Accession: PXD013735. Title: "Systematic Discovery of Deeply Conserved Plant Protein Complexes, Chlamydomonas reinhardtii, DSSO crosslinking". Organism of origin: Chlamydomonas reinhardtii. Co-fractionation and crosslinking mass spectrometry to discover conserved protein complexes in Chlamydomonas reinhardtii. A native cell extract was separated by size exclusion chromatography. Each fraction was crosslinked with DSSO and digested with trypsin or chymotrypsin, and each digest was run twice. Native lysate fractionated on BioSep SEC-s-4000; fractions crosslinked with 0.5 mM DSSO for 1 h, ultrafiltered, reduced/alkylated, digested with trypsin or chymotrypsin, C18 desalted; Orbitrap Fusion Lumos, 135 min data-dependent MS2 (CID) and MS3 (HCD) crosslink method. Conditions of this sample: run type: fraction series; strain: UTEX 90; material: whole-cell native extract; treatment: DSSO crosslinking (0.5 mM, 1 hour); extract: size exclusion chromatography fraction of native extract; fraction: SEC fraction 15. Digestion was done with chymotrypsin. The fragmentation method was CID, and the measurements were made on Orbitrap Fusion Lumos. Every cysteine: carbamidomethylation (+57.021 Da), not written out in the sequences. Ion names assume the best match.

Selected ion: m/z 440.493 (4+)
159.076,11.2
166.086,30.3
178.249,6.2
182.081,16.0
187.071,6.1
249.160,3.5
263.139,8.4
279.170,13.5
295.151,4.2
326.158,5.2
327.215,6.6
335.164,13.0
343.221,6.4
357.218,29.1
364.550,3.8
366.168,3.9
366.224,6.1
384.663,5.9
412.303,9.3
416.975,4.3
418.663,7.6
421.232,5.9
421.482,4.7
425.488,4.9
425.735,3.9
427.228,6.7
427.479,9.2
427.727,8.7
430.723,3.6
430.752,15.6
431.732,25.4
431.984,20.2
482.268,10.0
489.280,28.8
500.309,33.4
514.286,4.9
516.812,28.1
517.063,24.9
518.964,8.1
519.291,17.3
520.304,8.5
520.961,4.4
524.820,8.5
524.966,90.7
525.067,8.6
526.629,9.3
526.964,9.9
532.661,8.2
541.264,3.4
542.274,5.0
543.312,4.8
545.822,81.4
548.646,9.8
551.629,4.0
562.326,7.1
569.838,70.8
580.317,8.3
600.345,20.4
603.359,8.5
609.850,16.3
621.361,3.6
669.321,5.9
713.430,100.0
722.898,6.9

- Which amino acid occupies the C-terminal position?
  It is tyrosine (Y).

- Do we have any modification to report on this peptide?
  No modification to report.

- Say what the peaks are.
  182.081: y1 +Y
489.280: y7++
545.822: y8++ +L
609.850: y9++ +Q
722.898: y11++ +PE
482.268: y11+++
524.966: y12+++ +K
548.646: y13+++ +A
187.071: b2 +DA
541.264: b5 +KPE
669.321: b6 +Q
335.164: b6++
526.629: b13+++
326.158: b6-H2O++
159.076: a2
526.964: b13+++ M+1

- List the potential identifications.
  DAKPEQLERLRQLY, secure, 99%

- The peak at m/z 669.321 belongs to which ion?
  The peak at m/z 669.321 is b6: the first 6 residues (DAKPEQ), charge 1+.

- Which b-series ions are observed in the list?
  b2, b5, b6 and b13.

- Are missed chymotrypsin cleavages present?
  Missed cleavage count: 3; located after L7, L10 and L13.